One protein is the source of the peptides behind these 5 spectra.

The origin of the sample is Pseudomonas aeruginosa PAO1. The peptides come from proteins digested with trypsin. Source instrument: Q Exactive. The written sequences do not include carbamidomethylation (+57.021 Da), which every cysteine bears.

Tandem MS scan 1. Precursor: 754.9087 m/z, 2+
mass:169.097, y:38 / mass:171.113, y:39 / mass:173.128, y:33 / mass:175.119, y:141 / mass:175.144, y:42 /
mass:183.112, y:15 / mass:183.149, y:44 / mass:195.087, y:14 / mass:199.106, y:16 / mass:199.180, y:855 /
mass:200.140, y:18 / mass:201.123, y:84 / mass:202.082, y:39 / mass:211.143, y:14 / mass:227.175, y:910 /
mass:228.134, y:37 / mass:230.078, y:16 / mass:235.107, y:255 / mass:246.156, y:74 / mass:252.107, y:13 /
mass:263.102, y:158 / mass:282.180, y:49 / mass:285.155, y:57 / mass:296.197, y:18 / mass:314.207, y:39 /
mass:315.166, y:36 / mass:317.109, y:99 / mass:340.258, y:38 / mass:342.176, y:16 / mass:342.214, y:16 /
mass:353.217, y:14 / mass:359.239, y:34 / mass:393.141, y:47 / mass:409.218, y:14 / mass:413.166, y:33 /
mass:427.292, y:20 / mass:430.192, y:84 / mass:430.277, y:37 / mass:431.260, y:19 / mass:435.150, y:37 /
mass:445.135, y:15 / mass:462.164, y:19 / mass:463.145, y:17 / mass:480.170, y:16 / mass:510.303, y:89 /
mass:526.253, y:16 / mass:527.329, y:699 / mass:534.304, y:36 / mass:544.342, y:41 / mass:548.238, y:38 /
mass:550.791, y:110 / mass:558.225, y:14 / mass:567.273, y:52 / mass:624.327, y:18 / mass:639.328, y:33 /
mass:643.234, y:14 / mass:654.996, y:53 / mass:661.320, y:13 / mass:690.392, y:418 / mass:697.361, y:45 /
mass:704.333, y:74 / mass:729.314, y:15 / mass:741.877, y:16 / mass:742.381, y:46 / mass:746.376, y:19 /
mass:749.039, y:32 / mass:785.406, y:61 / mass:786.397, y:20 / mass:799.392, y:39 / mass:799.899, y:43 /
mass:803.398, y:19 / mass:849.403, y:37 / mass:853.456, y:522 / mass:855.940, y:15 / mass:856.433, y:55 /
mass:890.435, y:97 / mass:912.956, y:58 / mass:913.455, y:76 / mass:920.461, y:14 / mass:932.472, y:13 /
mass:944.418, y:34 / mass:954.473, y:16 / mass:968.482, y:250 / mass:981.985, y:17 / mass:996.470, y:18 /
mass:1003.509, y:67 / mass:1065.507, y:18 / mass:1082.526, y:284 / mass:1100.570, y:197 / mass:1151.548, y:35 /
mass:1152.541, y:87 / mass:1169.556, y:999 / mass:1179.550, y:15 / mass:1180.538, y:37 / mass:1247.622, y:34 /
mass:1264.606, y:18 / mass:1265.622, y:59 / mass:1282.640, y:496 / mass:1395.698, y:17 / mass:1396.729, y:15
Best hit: ILISNDYYPALAR
Match confidence: high
Peak assignments:
169.097: internal-PA
173.128: internal-IS-CO
175.119: y1
183.112: internal-IS-H2O
199.180: a2
201.123: internal-IS
202.082: internal-SN
227.175: b2
230.078: internal-ND
246.156: y2
282.180: internal-PAL
296.197: internal-LIS-H2O
314.207: internal-LIS
315.166: internal-ISN
317.109: internal-SND
340.258: b3
342.214: y3-NH3
353.217: internal-PALA
359.239: y3
393.141: internal-NDY
427.292: b4
430.192: internal-ISND
430.277: y4
480.170: internal-SNDY
510.303: y5-NH3
527.329: y5
639.328: b6-NH3
690.392: y6
853.456: y7
968.482: y8
1065.507: y9-NH3
1082.526: y9
1151.548: y10-H2O
1169.556: y10
1265.622: y11-NH3
1282.640: y11

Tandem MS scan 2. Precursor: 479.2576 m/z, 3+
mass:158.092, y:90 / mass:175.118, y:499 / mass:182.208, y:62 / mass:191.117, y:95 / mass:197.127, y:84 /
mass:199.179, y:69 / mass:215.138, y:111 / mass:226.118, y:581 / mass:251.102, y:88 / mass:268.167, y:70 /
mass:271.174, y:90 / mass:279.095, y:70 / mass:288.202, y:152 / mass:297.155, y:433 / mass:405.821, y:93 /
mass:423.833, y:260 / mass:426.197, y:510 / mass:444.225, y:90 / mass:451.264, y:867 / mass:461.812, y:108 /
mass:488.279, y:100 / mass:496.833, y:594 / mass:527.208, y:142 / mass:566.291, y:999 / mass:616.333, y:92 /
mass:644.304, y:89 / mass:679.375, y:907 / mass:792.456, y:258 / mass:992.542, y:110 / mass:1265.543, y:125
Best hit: FAPQAEILDYLR
Match confidence: high
Peak assignments:
158.092: y1-NH3
175.118: y1
191.117: a2
226.118: internal-PQ
251.102: internal-DY-CO
271.174: y2-NH3
279.095: internal-DY
288.202: y2
297.155: internal-APQ
426.197: internal-PQAE
444.225: b4
451.264: y3
566.291: y4
644.304: b6
679.375: y5
792.456: y6
992.542: y8

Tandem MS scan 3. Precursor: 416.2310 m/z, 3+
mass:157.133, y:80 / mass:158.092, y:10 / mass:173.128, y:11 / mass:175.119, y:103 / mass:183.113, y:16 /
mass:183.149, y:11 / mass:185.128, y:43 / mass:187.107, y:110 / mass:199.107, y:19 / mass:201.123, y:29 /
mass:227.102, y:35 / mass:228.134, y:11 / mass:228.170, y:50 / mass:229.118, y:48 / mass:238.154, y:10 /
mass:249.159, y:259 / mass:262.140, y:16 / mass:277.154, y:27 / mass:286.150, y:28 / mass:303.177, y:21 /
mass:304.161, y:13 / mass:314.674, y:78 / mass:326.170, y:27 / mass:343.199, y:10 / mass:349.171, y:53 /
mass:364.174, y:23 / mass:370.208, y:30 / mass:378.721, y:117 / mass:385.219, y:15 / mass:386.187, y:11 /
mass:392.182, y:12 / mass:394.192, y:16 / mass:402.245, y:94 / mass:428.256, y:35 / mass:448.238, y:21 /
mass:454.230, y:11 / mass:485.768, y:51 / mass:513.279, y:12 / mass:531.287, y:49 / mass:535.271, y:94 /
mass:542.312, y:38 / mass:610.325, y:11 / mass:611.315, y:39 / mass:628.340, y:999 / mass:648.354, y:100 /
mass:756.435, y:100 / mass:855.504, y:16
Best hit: YLDVKPEVQR
Match confidence: high
Peak assignments:
158.092: y1-NH3
175.119: y1
199.107: internal-PE-CO
201.123: internal-LD-CO
227.102: internal-PE
228.134: internal-VQ
228.170: internal-VK
229.118: internal-LD
249.159: a2
277.154: b2
286.150: y2-NH3
303.177: y2
314.674: y5(2+)
326.170: internal-PEV
343.199: internal-DVK
370.208: y6-NH3(2+)
378.721: y6(2+)
385.219: y3-NH3
392.182: b3
402.245: y3
428.256: y7(2+)
454.230: internal-PEVQ
485.768: y8(2+)
513.279: y4-H2O
531.287: y4
542.312: y9(2+)
610.325: y5-H2O
611.315: y5-NH3
628.340: y5
756.435: y6
855.504: y7
Probable co-eluting peptide: ALISVSDK (2+), giving b2 185.128, y2 262.140, y3 349.171, y4 448.238, y5 535.271, y6 648.354

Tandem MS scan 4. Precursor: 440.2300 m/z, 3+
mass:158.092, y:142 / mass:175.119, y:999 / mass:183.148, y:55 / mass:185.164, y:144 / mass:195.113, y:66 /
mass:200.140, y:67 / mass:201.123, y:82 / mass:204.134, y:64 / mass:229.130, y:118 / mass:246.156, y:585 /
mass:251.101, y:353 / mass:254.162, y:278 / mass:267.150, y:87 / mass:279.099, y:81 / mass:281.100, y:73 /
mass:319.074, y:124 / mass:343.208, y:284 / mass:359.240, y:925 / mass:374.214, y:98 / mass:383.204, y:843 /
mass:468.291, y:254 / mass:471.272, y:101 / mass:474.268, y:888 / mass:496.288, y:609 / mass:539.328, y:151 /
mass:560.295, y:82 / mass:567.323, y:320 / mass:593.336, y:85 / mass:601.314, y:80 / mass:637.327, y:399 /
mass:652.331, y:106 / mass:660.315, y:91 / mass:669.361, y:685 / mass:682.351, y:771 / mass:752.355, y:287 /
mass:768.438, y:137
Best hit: RPELADYDLAR
Match confidence: high
Peak assignments:
158.092: y1-NH3
175.119: y1
229.130: y2-NH3
246.156: y2
251.101: internal-DY-CO
254.162: b2
279.099: internal-DY
359.240: y3
383.204: b3
468.291: a4
474.268: y4
496.288: b4
539.328: a5
567.323: b5
637.327: y5
682.351: b6
752.355: y6

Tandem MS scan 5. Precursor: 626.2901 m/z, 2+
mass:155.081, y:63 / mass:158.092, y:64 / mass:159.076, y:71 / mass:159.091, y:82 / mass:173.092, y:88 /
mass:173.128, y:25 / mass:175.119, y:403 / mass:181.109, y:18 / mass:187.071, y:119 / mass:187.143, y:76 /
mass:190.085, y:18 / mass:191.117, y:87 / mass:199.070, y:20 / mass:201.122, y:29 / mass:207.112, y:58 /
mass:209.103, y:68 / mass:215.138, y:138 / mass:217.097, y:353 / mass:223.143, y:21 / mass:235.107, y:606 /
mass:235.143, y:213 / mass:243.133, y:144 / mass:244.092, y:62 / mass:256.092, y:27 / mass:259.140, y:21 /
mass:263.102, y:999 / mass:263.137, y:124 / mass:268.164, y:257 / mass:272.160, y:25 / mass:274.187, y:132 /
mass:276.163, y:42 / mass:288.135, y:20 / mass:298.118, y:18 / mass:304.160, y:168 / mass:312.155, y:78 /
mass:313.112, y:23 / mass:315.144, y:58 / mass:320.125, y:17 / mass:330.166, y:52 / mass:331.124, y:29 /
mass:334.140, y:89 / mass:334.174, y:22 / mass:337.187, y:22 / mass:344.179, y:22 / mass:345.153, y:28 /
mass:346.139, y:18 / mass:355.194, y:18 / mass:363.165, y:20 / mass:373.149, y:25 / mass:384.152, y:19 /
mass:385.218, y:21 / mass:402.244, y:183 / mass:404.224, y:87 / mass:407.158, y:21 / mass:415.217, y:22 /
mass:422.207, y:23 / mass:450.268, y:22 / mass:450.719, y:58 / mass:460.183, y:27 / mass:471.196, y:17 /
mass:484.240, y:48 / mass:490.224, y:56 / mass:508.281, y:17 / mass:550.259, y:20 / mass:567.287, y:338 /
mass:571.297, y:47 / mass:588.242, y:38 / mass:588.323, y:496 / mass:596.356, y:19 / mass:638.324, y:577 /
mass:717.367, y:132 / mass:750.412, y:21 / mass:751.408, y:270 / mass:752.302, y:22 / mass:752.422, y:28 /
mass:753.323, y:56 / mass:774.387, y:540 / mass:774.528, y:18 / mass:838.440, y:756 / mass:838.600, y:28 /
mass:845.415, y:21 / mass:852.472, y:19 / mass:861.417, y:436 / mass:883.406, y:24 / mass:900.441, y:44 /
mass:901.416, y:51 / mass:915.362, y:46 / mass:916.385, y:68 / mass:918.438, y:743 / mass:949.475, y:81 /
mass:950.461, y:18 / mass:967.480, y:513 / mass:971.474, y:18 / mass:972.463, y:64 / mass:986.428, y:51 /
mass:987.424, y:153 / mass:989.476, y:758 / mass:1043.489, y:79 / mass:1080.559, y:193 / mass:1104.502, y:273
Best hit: FDAGSGEWQVR
Match confidence: high
Peak assignments:
158.092: y1-NH3
159.076: internal-DA-CO
159.091: immonium W
175.119: y1
187.071: internal-DA
235.107: a2
244.092: internal-DAG
263.102: b2
274.187: y2
315.144: internal-WQ
331.124: internal-DAGS
334.140: b3
373.149: b4-H2O
385.218: y3-NH3
402.244: y3
422.207: y7-H2O(2+)
450.719: y8-H2O(2+)
460.183: b5-H2O
571.297: y4-NH3
588.323: y4
717.367: y5
774.387: y6
861.417: y7
901.416: y8-NH3
918.438: y8
971.474: y9-H2O
989.476: y9
1104.502: y10

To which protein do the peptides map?
Probable flavin-binding monooxygenase (PA2097, Q9I218).

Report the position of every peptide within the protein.
FAPQAEILDYLR (81-92), FDAGSGEWQVR (115-125), ILISNDYYPALAR (295-307), YLDVKPEVQR (425-434), RPELADYDLAR (481-491).

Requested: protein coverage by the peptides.
They cover 57 of 491 residues (12%).